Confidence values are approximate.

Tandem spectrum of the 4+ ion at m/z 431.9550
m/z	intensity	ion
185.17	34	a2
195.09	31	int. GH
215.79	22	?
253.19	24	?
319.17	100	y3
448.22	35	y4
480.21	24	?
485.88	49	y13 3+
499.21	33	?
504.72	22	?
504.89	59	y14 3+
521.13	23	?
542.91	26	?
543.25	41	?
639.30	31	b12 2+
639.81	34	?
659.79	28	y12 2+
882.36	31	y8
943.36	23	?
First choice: VIGHEIGHGFDDEGSR (high)
Calculated monoisotopic mass: 1723.7914 Da; Precursor error: -0.3 ppm; Explained intensity: 59%; Backbone bonds with an ion: 6 of 15; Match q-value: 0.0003; From protein: Neutral endopeptidase (pepO, A0A0D8FS07); Residues: 487-502; Organism: Ferrimicrobium acidiphilum; Order not fixed by the main ion series: V1-I2, E5-H8, G9-D12, G14-R16

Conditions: organism=Ferrimicrobium acidiphilum DSM 19497. Sample conditions: strain: DSM 19497; material: cells. Protease: trypsin. How were the spectra acquired? On Orbitrap Fusion, using HCD.